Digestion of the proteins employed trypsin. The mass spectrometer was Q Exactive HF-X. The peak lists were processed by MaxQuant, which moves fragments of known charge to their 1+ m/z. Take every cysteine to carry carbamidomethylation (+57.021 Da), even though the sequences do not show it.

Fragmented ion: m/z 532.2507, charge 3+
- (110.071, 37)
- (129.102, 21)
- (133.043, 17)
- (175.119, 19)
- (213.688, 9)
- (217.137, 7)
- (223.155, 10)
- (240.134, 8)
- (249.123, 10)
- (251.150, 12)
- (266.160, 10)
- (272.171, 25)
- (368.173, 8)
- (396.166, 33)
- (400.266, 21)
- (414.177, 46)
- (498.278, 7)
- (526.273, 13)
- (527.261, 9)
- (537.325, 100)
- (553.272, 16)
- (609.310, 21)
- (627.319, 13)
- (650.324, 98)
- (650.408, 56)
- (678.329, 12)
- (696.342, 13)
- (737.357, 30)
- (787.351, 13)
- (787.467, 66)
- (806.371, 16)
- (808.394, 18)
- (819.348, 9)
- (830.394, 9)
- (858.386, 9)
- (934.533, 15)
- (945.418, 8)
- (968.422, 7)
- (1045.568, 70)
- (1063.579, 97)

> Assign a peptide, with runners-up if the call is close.
SRPNATCASPSQYR [99%]

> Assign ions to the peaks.
133.043 (Imm-C(cam)), 175.119 (y1), 498.278 (a5), 526.273 (b5), 553.272 (y4), 609.310 (b6-H2O), 627.319 (b6), 650.324 (y5), 737.357 (y6), 787.351 (b7), 808.394 (y7), 830.394 (a8), 858.386 (b8), 945.418 (b9), 968.422 (y8)

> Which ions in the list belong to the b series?
b5, b6, b7, b8 and b9.

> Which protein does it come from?
Chondroadherin (chad.S, A0A1L8EMT5), residues 321 to 334; the same sequence is also encoded elsewhere (other genes: 1).

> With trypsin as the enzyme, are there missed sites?
There are none.

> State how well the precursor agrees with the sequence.
The calculated m/z is 532.2512, so the error is -1.0 ppm.